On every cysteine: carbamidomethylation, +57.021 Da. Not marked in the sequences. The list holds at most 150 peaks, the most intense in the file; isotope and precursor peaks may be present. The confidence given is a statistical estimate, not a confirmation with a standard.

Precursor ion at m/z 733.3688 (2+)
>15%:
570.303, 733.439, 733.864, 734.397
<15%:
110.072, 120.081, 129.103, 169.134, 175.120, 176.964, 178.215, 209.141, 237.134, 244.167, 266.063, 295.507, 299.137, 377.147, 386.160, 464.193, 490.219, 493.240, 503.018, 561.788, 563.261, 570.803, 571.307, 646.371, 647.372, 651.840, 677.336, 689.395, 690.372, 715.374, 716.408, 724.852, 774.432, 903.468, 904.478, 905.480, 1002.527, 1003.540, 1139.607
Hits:
- YYHVEQLNLMR | confident
Formula: C66H100N18O18S | Calculated mass: 1464.7184 Da | Matched intensity: 33% | Measured neutral mass: 1464.723 Da | Stretches of unproven order: L7-M10
Labelled peaks:
570.303 → y9^2
903.468 → y7
1002.527 → y8
570.803 → y9^2 isotope
464.193 → b3
904.478 → y7 isotope
110.072 → Imm-H
1139.607 → y9
724.852 → precursor-NH3^2
175.120 → y1
571.307 → y9^2 2nd isotope
774.432 → y6
563.261 → b4
646.371 → y5
651.840 → y10^2
299.137 → a2
209.141 → int. HV-CO
905.480 → y7 2nd isotope
561.788 → y9-NH3^2
237.134 → int. HV

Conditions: Sample conditions: run type: standard; material: synthetic tryptic peptide pool. For these measurements the instrument was Orbitrap Fusion ETD and fragmentation was done by HCD. No biological sample was used; the peptides were synthesised.